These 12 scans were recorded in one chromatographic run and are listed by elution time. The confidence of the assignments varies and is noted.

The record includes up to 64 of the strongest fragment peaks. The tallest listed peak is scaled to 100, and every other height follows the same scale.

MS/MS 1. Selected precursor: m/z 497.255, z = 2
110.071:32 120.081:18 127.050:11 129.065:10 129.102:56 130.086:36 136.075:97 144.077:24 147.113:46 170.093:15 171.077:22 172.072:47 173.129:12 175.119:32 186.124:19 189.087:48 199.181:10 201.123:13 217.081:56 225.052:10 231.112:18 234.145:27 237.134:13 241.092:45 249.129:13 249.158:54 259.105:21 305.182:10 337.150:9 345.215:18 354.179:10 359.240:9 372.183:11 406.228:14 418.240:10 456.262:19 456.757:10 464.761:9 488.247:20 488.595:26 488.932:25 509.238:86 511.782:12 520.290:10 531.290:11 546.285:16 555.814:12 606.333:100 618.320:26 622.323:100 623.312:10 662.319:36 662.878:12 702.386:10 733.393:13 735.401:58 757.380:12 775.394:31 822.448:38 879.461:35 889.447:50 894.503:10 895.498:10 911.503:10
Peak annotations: y(1) (147.113), y(2) (234.145), y(3) (305.182), y(4) (406.228), y(5) (509.238), y(6) (622.323), y(7) (735.401), y(8) (822.448), y(9) (879.461), b(2) (172.072), b(3) (259.105), b(4) (372.183), y(1)-H2O (129.102), y(1)-NH3 (130.086), b(3)-H2O (241.092), b(4)-H2O (354.179), a(2) (144.077), a(3) (231.112), prec-H2O^2+ (488.247)
Match: NGSLICTASK
Confidence in the match: high, 99%
Not ruled out: none close
Modified residues: none
Residues whose order the peaks leave open: none

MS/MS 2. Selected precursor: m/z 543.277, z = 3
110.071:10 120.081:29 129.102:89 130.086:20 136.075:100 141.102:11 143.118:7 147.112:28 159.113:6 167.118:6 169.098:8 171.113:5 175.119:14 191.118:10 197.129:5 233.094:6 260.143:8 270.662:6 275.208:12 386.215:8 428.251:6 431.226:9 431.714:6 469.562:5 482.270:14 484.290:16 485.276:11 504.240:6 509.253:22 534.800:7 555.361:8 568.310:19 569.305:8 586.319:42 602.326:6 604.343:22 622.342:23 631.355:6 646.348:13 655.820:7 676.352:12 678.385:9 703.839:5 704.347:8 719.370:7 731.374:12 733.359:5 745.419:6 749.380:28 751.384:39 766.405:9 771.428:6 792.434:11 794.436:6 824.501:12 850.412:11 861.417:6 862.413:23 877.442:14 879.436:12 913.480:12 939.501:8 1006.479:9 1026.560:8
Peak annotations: y(1) (147.112), y(2) (275.208), y(4) (509.253), y(5) (622.342), y(6) (751.384), y(7) (879.436), b(4) (428.251), b(5) (485.276), b(6) (586.319), b(7) (749.380), b(8) (877.442), b(9) (1006.479), y(1)-H2O (129.102), y(1)-NH3 (130.086), y(7)-NH3 (862.413), y(7)-NH3^2+ (431.714), b(2)-NH3 (169.098), b(3)-H2O^2+ (141.102), b(6)-H2O (568.310), b(7)-H2O (731.374), int(GI-CO) (143.118), int(GI) (171.113), int(MK) (260.143), imm Y (136.075)
Match: KGIEGTYQELCMKK
Confidence in the match: high, 99%
Not ruled out: none close
Modified residues: none
Residues whose order the peaks leave open: K1-E4, C11-M12

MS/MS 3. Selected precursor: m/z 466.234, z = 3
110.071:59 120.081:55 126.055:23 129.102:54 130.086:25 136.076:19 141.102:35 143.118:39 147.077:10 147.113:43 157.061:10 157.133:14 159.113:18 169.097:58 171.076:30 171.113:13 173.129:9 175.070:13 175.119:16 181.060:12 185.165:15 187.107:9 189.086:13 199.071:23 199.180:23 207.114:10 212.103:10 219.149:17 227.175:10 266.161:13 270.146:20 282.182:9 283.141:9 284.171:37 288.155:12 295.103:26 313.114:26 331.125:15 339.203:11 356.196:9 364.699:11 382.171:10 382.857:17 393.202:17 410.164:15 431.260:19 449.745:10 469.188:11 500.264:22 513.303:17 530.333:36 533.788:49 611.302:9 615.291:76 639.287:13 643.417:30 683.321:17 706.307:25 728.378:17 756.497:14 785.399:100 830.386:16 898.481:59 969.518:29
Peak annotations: y(1) (147.113), y(2) (284.171), y(4) (500.264), y(5) (615.291), y(6) (728.378), y(7) (785.399), y(7)^2+ (393.202), y(8) (898.481), y(8)^2+ (449.745), y(9) (969.518), y(10)^2+ (533.788), y(10)^3+ (356.196), b(3) (331.125), y(1)-H2O (129.102), y(1)-NH3 (130.086), y(2)-H2O (266.161), b(2)-H2O (199.071), b(3)-H2O (313.114), b(4)-H2O (410.164), a(2) (189.086), int(PA-CO) (141.102), int(LG-CO) (143.118), int(PA) (169.097), int(LG) (171.113), int(NP) (212.103), int(PAL) (282.182), int(NPA) (283.141), int(PALG) (339.203), int(DCLH) (469.188), imm H (110.071)
Match: ESNPALGIDCLHK
Confidence in the match: high, 99%
Not ruled out: none close
Modified residues: none
Residues whose order the peaks leave open: E1-N3, C10-L11

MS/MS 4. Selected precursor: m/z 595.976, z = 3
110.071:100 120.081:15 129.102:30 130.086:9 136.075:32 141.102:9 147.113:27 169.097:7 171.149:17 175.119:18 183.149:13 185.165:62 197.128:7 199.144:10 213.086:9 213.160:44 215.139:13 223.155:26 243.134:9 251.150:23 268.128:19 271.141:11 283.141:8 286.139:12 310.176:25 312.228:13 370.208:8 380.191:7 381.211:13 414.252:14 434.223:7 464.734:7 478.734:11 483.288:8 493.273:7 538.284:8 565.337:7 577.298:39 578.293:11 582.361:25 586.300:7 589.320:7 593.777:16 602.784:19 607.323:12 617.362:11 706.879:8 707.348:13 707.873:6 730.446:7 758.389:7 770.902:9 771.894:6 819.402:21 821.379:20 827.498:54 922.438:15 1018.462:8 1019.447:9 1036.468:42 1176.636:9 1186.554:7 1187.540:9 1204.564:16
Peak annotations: y(1) (147.113), y(4) (434.223), y(6) (707.348), y(7) (821.379), y(8) (922.438), y(9) (1036.468), y(11) (1204.564), y(11)^2+ (602.784), b(2) (213.160), b(3) (312.228), b(6) (582.361), y(1)-H2O (129.102), y(1)-NH3 (130.086), y(9)-H2O (1018.462), y(9)-NH3 (1019.447), y(11)-H2O (1186.554), y(11)-NH3 (1187.540), y(11)-H2O^2+ (593.777), b(6)-NH3 (565.337), a(2) (185.165), int(VGN) (271.141), int(NPA) (283.141), int(VVGN) (370.208)
Match: VIVVGNPANTNC(+57.02)LTAS(+27.99)K
Confidence in the match: low, 60%
Not ruled out: VIVVGNPANTNC(+57.02)LT(+27.99)ASK (very low, 30%)
Same sequence; the site is what is uncertain.

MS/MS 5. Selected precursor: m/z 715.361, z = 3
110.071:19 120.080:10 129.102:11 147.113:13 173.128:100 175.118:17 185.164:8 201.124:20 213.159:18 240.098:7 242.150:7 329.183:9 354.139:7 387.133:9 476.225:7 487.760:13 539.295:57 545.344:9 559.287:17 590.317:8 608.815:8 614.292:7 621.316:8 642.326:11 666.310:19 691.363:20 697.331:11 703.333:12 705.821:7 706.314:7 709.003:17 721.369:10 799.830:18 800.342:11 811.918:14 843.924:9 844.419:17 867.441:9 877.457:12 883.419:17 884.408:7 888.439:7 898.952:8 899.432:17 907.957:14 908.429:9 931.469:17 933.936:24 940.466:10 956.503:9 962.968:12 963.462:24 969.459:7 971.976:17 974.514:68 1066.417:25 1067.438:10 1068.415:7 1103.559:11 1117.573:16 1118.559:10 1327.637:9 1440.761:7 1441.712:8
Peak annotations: y(1) (147.113), y(5) (590.317), y(6) (691.363), y(8) (877.457), y(9) (974.514), y(9)^2+ (487.760), y(10) (1103.559), y(12) (1327.637), y(15)^2+ (843.924), y(16)^2+ (907.957), y(17)^2+ (971.976), b(2) (201.124), b(3) (329.183), b(6) (703.333), y(1)-H2O (129.102), y(9)-H2O (956.503), y(15)-CH4SO^2+ (811.918), y(16)-H2O^2+ (898.952), y(16)-NH3^2+ (899.432), y(17)-H2O^2+ (962.968), y(17)-NH3^2+ (963.462), a(2) (173.128), int(VL-CO) (185.164), int(VL) (213.159), int(LQ) (242.150), int(SHE) (354.139), imm H (110.071), y(15)^2+ 13C (844.419)
Match: SLQQM(+15.99)VLSHEPSVTSVQEK as its M+1 isotope
Confidence in the match: high, 98%
Not ruled out: none close
Modified residues: oxidation on M5
Residues whose order the peaks leave open: S1-L2, M5-V6, S8-H9, S12-V13, S15-E18

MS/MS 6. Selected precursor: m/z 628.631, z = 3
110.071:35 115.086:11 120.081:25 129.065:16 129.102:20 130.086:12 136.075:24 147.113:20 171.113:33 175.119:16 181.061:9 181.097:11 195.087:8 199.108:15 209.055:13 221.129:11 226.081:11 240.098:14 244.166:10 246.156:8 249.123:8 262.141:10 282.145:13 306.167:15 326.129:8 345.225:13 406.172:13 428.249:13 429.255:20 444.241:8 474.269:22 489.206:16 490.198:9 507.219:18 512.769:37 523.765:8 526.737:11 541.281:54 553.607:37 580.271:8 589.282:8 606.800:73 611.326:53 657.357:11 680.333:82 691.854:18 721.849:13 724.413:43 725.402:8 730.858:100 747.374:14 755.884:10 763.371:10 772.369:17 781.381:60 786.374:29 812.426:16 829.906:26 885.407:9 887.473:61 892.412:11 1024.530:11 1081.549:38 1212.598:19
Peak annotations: y(1) (175.119), y(2) (246.156), y(3) (345.225), y(4) (474.269), y(5) (611.326), y(5)^2+ (306.167), y(6) (724.413), y(7) (887.473), y(7)^2+ (444.241), y(8) (1024.530), y(8)^2+ (512.769), y(9) (1081.549), y(9)^2+ (541.281), y(10) (1212.598), y(10)^2+ (606.800), y(11)^2+ (680.333), y(12)^2+ (730.858), y(13)^2+ (781.381), y(14)^2+ (829.906), y(14)^3+ (553.607), b(2) (226.081), y(12)-H2O^2+ (721.849), b(2)-NH3 (209.055), b(4)-H2O (406.172), b(5)-H2O (507.219), int(VA) (171.113), int(PT-H2O) (181.097), int(GH) (195.087), int(PT) (199.108), int(TF-CO) (221.129), int(TF) (249.123), int(MGH) (326.129), imm H (110.071), imm F (120.081), imm Y (136.075)
Match: (-18.01)-ENPTTFMGHYLHEVAR
Confidence in the match: medium, 70%
Not ruled out: none close

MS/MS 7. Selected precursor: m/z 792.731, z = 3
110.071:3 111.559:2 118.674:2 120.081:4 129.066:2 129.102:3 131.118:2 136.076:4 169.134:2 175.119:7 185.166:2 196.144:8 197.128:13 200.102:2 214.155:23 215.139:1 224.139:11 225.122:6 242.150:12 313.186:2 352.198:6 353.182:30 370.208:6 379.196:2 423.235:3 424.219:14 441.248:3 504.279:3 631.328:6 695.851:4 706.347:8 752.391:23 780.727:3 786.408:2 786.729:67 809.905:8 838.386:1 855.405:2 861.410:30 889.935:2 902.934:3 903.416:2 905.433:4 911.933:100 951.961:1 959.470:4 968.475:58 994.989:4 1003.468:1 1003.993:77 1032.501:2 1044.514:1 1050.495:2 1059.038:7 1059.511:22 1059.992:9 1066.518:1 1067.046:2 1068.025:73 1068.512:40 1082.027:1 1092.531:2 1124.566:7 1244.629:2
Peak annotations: y(1) (175.119), y(4) (504.279), y(8) (905.433), y(11)^2+ (631.328), y(12)^2+ (695.851), y(13)^2+ (752.391), y(14)^2+ (809.905), y(15)^2+ (861.410), y(16)^2+ (911.933), y(17)^2+ (968.475), y(18)^2+ (1003.993), y(19)^2+ (1068.025), y(20)^2+ (1124.566), b(2) (242.150), b(3) (370.208), b(4) (441.248), y(9)-NH3 (1044.514), y(11)-NH3 (1244.629), y(16)-H2O^2+ (902.934), y(16)-NH3^2+ (903.416), y(17)-H2O^2+ (959.470), y(18)-H2O^2+ (994.989), y(19)-NH3^2+ (1059.511), b(2)-H2O (224.139), b(2)-NH3 (225.122), b(3)-H2O (352.198), b(3)-NH3 (353.182), b(4)-H2O (423.235), b(4)-NH3 (424.219), b(8)-H2O (855.405), b(20)-H2O^2+ (1092.531), a(2) (214.155), prec-H2O^3+ (786.729), int(LT-H2O) (197.128), int(QA) (200.102), int(LT) (215.139), int(LQA) (313.186)
Match: QLQALTCDLESLRGTNESLER
Confidence in the match: high, 99%
Not ruled out: none close
Modified residues: none
Residues whose order the peaks leave open: S11-R13, G14-E17, S18-E20

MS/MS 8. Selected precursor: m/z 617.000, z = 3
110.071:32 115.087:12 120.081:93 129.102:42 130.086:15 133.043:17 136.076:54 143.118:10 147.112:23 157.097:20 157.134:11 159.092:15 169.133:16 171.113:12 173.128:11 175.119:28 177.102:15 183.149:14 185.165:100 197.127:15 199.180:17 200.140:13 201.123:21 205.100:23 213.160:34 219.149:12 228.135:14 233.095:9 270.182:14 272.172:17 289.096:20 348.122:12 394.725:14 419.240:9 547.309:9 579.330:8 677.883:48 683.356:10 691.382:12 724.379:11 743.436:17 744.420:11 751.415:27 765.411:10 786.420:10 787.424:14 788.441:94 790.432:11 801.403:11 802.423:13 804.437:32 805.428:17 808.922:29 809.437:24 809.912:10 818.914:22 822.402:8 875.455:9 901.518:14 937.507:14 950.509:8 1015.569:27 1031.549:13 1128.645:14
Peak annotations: -
Match: none found

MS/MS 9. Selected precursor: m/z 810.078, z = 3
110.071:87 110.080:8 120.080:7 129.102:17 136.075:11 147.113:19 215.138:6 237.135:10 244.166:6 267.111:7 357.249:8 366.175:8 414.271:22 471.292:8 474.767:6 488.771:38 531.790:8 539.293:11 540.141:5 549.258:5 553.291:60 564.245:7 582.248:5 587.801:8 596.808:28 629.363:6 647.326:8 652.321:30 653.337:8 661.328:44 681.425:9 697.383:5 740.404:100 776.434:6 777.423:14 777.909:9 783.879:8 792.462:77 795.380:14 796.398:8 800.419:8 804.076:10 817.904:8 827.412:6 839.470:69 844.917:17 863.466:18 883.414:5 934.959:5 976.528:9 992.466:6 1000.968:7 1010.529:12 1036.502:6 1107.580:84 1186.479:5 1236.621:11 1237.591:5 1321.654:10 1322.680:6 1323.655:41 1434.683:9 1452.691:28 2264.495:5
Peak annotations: y(1) (147.113), y(3) (357.249), y(4) (414.271), y(6) (629.363), y(7) (776.434), y(8) (863.466), y(9) (1010.529), y(10) (1107.580), y(11) (1236.621), y(12) (1323.655), y(13) (1452.691), y(14)^2+ (795.380), y(15)^2+ (844.917), b(7) (740.404), b(8) (839.470), b(9) (976.528), b(9)^2+ (488.771), b(10)^2+ (553.291), b(11)^2+ (596.808), b(12) (1321.654), b(12)^2+ (661.328), b(19)^2+ (1036.502), y(12)-H2O^2+ (653.337), y(13)-H2O (1434.683), b(11)-H2O^2+ (587.801), b(12)-H2O^2+ (652.321), b(15)-H2O^2+ (817.904), b(17)-H2O^2+ (934.959), a(1) (129.102), prec-H2O^3+ (804.076), int(VH) (237.135), int(HE) (267.111), int(VHE) (366.175), imm H (110.071), imm F (120.080)
Match: (+43.01)-IRGAALDVHESEPFSFSQGPLK
Confidence in the match: very low, 35%
Not ruled out: none close

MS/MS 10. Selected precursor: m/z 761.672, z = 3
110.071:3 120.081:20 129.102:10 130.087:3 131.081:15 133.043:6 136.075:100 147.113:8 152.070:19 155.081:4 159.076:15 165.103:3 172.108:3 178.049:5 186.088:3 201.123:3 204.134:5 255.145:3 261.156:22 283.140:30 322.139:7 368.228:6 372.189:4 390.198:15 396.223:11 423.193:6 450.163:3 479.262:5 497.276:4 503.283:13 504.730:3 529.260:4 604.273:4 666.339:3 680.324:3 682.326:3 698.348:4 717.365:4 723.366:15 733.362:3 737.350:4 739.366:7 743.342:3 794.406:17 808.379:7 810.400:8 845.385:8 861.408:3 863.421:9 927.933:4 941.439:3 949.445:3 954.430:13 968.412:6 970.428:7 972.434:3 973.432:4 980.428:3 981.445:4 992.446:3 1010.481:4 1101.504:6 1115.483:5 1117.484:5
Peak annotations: -
Match: no peptide assigned

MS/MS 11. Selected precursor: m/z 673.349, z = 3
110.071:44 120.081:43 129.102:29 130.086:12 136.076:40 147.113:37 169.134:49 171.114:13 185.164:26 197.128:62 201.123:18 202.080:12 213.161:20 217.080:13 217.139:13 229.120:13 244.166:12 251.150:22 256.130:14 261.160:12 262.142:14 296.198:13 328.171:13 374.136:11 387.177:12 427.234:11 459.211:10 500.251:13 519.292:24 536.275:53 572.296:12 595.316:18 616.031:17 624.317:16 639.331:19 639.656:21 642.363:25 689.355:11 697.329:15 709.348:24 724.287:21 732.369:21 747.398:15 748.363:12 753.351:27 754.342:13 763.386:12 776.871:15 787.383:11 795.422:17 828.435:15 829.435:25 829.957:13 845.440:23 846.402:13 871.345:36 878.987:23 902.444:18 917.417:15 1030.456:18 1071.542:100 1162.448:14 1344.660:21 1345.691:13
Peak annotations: y(1) (147.113), y(2) (262.142), y(5) (595.316), y(6) (732.369), y(9) (1071.542), y(9)^2+ (536.275), y(12) (1344.660), y(17)^3+ (639.331), b(2) (197.128), b(3) (296.198), b(4) (427.234), b(8) (845.440), y(1)-H2O (129.102), y(1)-NH3 (130.086), y(7)-NH3 (828.435), a(2) (169.134), int(PVM) (328.171), int(PVMM) (459.211), int(PVMML) (572.296), int(PELHGY) (697.329), imm H (110.071), imm Y (136.076), y(7)-NH3 13C (829.435)
Match: VPVMMLSSVPELHGYIDK as its M+3 isotope
Confidence in the match: high, 99%
Not ruled out: none close
Modified residues: none
Residues whose order the peaks leave open: M5-L6, P10-L12, G14-I16

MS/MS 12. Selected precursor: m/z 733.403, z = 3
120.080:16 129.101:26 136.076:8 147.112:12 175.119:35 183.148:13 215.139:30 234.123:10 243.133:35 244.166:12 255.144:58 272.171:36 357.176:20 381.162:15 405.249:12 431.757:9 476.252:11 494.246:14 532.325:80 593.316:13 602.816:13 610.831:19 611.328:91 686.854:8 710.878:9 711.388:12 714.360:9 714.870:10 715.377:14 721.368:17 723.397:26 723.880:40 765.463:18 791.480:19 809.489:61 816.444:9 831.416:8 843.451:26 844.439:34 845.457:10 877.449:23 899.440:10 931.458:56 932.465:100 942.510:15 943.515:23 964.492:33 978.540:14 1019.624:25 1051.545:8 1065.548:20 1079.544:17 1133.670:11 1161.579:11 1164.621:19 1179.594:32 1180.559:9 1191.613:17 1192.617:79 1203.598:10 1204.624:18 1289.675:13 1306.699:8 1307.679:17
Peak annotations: y(1) (147.112), y(3) (381.162), y(4) (494.246), y(5) (593.316), y(6) (721.368), y(8) (877.449), y(9) (964.492), y(10) (1065.548), y(11) (1179.594), y(18)^2+ (978.540), b(2) (243.133), b(7) (809.489), b(7)^2+ (405.249), b(9) (1019.624), b(10) (1133.670), y(1)-H2O (129.101), y(11)-H2O (1161.579), y(13)-NH3^2+ (686.854), b(7)-H2O (791.480), a(2) (215.139)
Match: IEVRIPTPLNTSGVQVICMK
Confidence in the match: high, 99%
Not ruled out: none close
Modified residues: none
Residues whose order the peaks leave open: I1-E2, V3-T7, P8-L9, G13-V14, C18-M19

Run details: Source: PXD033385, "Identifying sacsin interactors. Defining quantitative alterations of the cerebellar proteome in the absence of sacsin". Species listed for the study: Homo sapiens and Mus musculus. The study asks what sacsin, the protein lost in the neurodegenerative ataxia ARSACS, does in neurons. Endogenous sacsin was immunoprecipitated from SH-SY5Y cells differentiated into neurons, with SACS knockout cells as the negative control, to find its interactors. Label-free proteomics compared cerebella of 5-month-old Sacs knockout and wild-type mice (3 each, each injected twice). Experimental condition: strain: C57BL/6; material: cerebellum; genotype: Sacs knockout; extract: whole tissue lysate (8 M urea); method: Orbitrap Exploris 480. Proteins were subjected to digestion with trypsin. Precursor fragmentation: HCD.